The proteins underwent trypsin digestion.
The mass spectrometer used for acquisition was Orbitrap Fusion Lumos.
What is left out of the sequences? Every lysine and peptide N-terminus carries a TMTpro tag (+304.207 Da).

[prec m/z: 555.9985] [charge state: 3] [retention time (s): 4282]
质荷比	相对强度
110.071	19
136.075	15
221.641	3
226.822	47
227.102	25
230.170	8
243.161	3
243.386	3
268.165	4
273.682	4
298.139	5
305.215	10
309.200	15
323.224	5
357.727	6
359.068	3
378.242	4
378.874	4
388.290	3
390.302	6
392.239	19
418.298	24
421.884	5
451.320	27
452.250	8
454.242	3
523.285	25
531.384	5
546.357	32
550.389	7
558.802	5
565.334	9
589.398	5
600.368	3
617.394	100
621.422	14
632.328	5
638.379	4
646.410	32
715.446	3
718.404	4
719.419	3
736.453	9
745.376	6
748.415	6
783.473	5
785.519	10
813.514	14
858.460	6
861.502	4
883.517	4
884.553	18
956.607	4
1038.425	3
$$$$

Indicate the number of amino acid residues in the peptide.
Length: 9 residues.

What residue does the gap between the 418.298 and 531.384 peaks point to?
That is a gap of 113.086, so it matches leucine or isoleucine (L/I) (residue mass 113.084).

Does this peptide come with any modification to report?
No modifications to list.

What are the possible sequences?
1. ILDHFDAVK, 0.99

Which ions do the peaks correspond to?
m/z 110.071: imm H
m/z 305.215: tag ion
m/z 390.302: a1
m/z 392.239: b4^2
m/z 418.298: b1
m/z 451.320: y1
m/z 523.285: b6^2
m/z 531.384: b2
m/z 550.389: y2
m/z 558.802: b7^2
m/z 621.422: y3
m/z 646.410: b3
m/z 719.419: y4-17
m/z 736.453: y4
m/z 783.473: b4
m/z 883.517: y5

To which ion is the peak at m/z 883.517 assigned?
It is y5 at m/z 883.517: the last 5 residues (FDAVK), charge 1+.

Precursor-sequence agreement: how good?
The error is -0.6 ppm, given a calculated m/z of 555.9988.